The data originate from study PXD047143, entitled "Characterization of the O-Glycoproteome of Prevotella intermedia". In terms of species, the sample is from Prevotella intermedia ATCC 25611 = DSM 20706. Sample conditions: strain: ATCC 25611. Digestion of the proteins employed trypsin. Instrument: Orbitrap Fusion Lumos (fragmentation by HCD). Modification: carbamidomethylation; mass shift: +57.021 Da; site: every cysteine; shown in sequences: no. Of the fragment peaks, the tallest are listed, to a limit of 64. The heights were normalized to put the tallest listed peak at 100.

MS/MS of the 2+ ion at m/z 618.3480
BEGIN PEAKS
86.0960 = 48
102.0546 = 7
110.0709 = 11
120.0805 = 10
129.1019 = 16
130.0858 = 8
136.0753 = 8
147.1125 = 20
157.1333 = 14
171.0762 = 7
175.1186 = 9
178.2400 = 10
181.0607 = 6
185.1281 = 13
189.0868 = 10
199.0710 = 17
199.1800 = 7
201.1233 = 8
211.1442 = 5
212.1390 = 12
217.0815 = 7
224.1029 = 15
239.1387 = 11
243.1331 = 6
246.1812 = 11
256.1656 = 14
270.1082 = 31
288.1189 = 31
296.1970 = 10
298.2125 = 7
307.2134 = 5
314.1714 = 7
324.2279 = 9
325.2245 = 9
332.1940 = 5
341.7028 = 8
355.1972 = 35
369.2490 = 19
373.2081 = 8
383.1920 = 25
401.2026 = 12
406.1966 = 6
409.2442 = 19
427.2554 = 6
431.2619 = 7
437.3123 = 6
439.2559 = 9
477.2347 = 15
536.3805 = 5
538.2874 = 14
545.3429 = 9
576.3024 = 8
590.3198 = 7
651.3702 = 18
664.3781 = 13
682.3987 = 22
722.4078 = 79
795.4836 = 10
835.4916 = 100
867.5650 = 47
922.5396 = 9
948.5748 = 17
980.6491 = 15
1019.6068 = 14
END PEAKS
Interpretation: ESAIIALEYVK (confidence 99%)
Mods: none
Calculated monoisotopic mass: 1234.6809 Da
Precursor mass error: +0.4 ppm
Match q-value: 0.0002
Protein's organism: Prevotella intermedia
Measured neutral mass: 1234.681 Da
Order not fixed by the main ion series: E1-S2
Labelled peaks: {"imm L/I": 86.0960, "a1": 102.0546, "y1-H2O": 129.1019, "y1-NH3": 130.0858, "imm Y": 136.0753, "y1": 147.1125, "int(AI-CO)": 157.1333, "int(AI)": 185.1281, "a2": 189.0868, "b2-H2O": 199.0710, "b2": 217.0815, "int(LE)": 243.1331, "y2": 246.1812, "b3-H2O": 270.1082, "b3": 288.1189, "int(AII)": 298.2125, "int(ALE)": 314.1714, "int(AIIA)": 369.2490, "a4": 373.2081, "b4-H2O": 383.1920, "b4": 401.2026, "int(LEY)": 406.1966, "y3": 409.2442, "int(IALE)": 427.2554, "int(ALEY)": 477.2347, "y4": 538.2874, "y5": 651.3702, "y6": 722.4078, "y7": 835.4916, "y8": 948.5748, "y9": 1019.6068}